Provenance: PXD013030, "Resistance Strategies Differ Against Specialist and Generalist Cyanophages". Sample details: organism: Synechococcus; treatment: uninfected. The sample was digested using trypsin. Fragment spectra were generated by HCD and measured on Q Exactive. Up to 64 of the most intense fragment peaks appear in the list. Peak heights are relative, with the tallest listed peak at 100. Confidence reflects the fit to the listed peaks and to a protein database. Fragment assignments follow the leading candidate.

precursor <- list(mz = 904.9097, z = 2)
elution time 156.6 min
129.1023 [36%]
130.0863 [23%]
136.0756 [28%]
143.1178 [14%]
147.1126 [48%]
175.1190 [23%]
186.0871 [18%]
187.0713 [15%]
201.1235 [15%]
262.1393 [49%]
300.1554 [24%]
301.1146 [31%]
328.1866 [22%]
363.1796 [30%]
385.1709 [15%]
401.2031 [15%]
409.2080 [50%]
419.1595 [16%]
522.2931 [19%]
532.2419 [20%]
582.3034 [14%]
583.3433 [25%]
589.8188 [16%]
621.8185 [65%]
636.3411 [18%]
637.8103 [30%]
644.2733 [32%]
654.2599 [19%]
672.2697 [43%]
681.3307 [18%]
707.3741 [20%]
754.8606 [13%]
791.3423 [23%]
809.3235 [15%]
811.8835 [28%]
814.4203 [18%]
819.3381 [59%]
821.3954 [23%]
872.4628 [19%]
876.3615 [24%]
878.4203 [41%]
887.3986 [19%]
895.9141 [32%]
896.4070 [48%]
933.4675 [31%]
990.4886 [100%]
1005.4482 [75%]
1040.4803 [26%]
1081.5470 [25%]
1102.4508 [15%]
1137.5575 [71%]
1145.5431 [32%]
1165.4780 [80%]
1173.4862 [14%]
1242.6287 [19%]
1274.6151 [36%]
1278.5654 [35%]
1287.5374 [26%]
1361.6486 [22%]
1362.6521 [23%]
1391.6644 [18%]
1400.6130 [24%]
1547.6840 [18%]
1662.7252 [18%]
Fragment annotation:
129.10	y1-H2O
130.09	y1-NH3
147.11	y1
186.09	internal AN
187.07	b2
262.14	y2
301.11	b3
409.21	y3
522.29	y4
636.34	y5
637.81	y11++
644.27	b12++
654.26	b6-H2O
672.27	b6
681.33	y12++
707.37	y6
754.86	y13++
791.34	a7
811.88	y14++
819.34	b7
876.36	b8
895.91	parent-H2O++
896.41	parent-NH3++
933.47	y8
990.49	y9
1102.45	b10
1137.56	y10
1173.49	b11
1274.62	y11
1287.54	b12
1361.65	y12
1362.65	y12 M+1
1400.61	b13
1547.68	b14
1662.73	b15
Peptide: GENFSHFGPEANLFDK, 90%
Elemental formula: C82H113N21O26
Precursor error: -6.5 ppm
Intensity explained: 58%
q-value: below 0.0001
Residues whose order the peaks leave open: G1-E2, P9-E10